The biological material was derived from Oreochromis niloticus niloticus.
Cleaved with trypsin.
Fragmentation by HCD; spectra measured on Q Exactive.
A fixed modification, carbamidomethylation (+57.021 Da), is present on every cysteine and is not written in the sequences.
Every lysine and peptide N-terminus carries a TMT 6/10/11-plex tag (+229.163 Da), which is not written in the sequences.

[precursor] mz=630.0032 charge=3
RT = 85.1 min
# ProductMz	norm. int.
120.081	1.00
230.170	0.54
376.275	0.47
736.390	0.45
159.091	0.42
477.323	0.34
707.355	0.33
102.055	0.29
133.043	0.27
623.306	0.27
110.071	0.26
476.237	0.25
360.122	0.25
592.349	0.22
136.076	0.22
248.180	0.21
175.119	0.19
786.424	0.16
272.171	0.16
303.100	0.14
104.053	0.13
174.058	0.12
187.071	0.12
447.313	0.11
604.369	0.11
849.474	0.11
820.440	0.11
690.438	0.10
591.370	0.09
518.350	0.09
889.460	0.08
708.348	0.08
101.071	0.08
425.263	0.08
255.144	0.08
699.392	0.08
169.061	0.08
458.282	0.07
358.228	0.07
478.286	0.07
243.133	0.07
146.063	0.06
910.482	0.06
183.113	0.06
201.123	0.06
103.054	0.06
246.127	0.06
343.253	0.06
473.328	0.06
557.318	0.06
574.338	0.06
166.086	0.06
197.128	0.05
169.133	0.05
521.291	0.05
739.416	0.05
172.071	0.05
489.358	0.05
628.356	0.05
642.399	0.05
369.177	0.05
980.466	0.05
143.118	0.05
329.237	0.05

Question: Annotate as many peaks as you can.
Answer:
  376.275 y1 +K
  477.323 y2 +T
  592.349 y3 +D
  739.416 y4 +F
  910.482 y6 +GN
  476.237 b2 +MD
  623.306 b3 +F
  736.390 b4 +L
  849.474 b5 +L
  574.338 y3-H2O
  102.055 Imm-E
  104.053 Imm-M
  120.081 Imm-F
  230.170 whole tag

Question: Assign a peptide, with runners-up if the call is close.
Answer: MDFLLEGNFDTK, 99%